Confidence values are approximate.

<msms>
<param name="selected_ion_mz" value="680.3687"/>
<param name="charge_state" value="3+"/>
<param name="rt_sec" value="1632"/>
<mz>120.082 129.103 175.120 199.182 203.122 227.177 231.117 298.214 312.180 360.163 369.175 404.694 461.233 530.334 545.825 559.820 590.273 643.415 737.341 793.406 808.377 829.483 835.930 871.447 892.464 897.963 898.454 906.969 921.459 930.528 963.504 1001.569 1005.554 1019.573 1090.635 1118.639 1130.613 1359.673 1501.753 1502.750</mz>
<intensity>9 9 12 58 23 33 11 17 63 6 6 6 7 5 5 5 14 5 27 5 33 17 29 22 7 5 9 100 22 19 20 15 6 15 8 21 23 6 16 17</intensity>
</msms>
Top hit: LLAAPRPGGEGVLAFYDHR - 99%
Modifications: none | Molecular formula: C93H143N27O25 | Mass error: +4.6 ppm | Intensity explained: 75% | Backbone bonds with an ion: 11 of 18 | From protein: 4-amino-4-deoxychorismate lyase (C3Y92_13555, A0A4P6HLW6) | Precursor neutral mass: 2038.084 Da
Fragment annotation: 120.082 is immonium F, 175.120 is y1, 199.182 is a2, 227.177 is b2, 298.214 is b3, 312.180 is y2, 360.163 is y5-H2O++, 369.175 is y5++, 404.694 is y6++, 461.233 is y7++, 559.820 is b12++, 590.273 is y4, 737.341 is y5, 808.377 is y6, 835.930 is y15++, 871.447 is y16++, 897.963 is y17-H2O++, 898.454 is y17-NH3++, 906.969 is y17++, 921.459 is y7, 963.504 is y18++, 1001.569 is b11-H2O, 1019.573 is b11, 1118.639 is b12
Another precursor seems to contribute: MVEATGEIIEIR, 2+, precursor 680.86. Ions: 231.117 is b2, 530.334 is y4, 643.415 is y5, 829.483 is y7, 930.528 is y8, 1130.613 is y10

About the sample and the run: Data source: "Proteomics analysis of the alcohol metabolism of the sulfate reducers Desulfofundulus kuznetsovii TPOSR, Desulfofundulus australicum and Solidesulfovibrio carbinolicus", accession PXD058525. Conditions of this sample: material: cells; genotype: wild type; treatment: electron donor: ethanol; dose: 20 mM; medium: sulfate basal medium with cobalt and vitamin B12; time: mid-exponential phase. The sample was digested using trypsin. The measurements used Orbitrap Exploris 480 as the mass spectrometer and HCD for fragmentation.